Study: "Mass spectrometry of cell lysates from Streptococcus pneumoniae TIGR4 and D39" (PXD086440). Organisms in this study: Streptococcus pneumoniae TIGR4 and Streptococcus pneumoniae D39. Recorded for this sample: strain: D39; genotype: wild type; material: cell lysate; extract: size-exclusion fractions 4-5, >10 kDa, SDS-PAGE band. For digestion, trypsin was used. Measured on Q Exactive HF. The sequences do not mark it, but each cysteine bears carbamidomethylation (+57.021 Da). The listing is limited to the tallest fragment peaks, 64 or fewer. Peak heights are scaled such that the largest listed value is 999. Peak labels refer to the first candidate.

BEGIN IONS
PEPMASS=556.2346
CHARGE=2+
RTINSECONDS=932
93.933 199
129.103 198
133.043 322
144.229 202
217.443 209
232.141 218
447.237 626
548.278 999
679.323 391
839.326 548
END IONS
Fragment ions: 232.141 y2, 447.237 y4, 548.278 y5, 679.323 y6, 133.043 C(cam) immonium
Sequences that fit:
  NGTCMTSQGR	0.90
Formula: C40H70N16O17S2 | Precursor mass error: +0.0 ppm | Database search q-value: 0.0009 | From protein: Queuine tRNA-ribosyltransferase (tgt, Q04IB3) | Residues: 280-289 | Organism: Streptococcus pneumoniae | Residues the ladder does not order: N1-C4, S7-Q8, G9-R10